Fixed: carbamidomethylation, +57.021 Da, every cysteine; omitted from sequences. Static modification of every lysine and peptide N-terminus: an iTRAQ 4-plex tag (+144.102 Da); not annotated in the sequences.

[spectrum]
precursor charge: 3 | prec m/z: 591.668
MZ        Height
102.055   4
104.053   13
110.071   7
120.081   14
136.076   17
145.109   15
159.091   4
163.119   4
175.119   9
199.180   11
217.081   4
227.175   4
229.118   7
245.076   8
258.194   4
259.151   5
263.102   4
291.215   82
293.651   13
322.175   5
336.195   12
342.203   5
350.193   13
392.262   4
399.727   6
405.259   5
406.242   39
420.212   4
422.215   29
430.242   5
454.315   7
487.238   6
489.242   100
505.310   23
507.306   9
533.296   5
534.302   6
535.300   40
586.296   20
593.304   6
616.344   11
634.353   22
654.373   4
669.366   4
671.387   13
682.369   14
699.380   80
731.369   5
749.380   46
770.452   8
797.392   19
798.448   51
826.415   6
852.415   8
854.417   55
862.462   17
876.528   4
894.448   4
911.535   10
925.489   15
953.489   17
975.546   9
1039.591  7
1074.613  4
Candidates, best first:
1. TENPLVLIDEVDK (confidence 99%)
Modifications: only the fixed ones | Molecular formula: C73[13C]6H133N17[15N]2O26 | Calculated monoisotopic mass: 1771.9811 Da | Share of listed intensity explained: 59% | Protein match: Lon protease homolog, mitochondrial (Lonp1, Q8CGK3) | Location: 571-583 | Protein's organism: Mus musculus | Measured neutral mass: 1771.982 Da
Fragment matches: 291.215 = y1, 406.242 = y2, 505.310 = y3, 634.353 = y4, 749.380 = y5, 862.462 = y6, 975.546 = y7, 1074.613 = y8, 489.242 = b3, 586.296 = b4, 699.380 = b5, 798.448 = b6, 911.535 = b7, 616.344 = y4-H2O, 731.369 = y5-H2O, 671.387 = a5, 770.452 = a6, 199.180 = internal LI-CO, 217.081 = internal DE-CO, 227.175 = internal LI, 229.118 = internal ID, 245.076 = internal DE, 342.203 = internal LID, 102.055 = imm. E, 145.109 = tag ion

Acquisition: Sample source (organism): Mus musculus. Recorded for this sample: material: sperm; itraq mix: Cmtm4 knockout and wild type. Proteins were subjected to digestion with trypsin. The spectra were recorded on Q Exactive.